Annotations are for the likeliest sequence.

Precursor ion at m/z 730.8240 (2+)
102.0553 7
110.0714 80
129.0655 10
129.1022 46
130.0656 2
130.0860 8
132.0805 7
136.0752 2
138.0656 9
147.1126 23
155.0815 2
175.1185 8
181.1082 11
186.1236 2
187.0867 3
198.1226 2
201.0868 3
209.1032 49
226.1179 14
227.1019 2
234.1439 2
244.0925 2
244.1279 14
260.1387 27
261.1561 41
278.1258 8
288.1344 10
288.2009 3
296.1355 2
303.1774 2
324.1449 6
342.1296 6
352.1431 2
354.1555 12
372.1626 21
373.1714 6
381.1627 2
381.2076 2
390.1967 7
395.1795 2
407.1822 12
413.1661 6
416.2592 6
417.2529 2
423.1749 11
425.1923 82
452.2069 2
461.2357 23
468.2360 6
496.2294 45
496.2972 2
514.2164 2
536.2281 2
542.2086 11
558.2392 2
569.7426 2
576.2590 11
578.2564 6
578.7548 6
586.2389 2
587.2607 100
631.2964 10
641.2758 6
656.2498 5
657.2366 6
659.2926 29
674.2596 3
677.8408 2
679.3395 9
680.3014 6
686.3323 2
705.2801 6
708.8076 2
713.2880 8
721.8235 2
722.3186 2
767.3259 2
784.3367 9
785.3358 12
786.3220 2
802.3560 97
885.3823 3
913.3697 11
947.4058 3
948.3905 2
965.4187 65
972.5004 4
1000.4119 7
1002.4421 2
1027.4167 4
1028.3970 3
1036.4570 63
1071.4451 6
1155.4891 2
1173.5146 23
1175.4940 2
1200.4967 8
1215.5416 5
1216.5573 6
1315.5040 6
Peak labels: 147.1126 y1, 261.1561 y2, 390.1967 y3, 461.2357 y4, 576.2590 y5, 802.3560 y7, 965.4187 y8, 1036.4570 y9, 1173.5146 y10, 587.2607 y10^2, 680.3014 y11^2, 288.1344 b2, 425.1923 b3, 496.2294 b4, 659.2926 b5, 885.3823 b7, 1000.4119 b8, 1071.4451 b9, 536.2281 b9^2, 1200.4967 b10, 129.1022 y1-H2O, 130.0860 y1-NH3, 244.1279 y2-NH3, 373.1714 y3-NH3, 785.3358 y7-NH3, 947.4058 y8-H2O, 948.3905 y8-NH3, 578.2564 y10-H2O^2, 407.1822 b3-H2O, 641.2758 b5-H2O, 260.1387 a2, 468.2360 a4, 631.2964 a5, 721.8235 parent-H2O^2, 722.3186 parent-NH3^2, 181.1082 internal-HA-CO, 201.0868 internal-AE, 209.1032 internal-HA, 227.1019 internal-PE, 244.0925 internal-EN, 324.1449 internal-WH, 342.1296 internal-PED, 395.1795 internal-WHA, 413.1661 internal-PEDA, 542.2086 internal-PEDAE, 656.2498 internal-PEDAEN, 102.0553 immonium E, 110.0714 immonium H, 136.0752 immonium Y, 578.7548 y10-H2O^2+i
Candidate: TWHAYPEDAENK
Confidence: very high
Alternative assignments: none close
Mods: none; Elemental formula: C65H89N17O22; Monoisotopic mass: 1459.6368 Da; Intensity explained: 81%; Bonds covered: 10 of 11; From protein: Chromobox protein homolog 5 (CBX5, P45973); Location: 173-184; Taxon: Homo sapiens; Neutral mass: 1459.633 Da

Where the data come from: The material is from Homo sapiens. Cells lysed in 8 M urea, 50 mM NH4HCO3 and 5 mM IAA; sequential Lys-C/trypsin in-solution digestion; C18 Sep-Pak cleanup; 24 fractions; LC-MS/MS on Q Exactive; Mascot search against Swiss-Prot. Recorded for this sample: run type: fraction series; strain: Hep3B; material: cells; health: hepatocellular carcinoma; method: Q Exactive, data-dependent LC-MS/MS; fraction: fraction 18. Fragmentation type: HCD.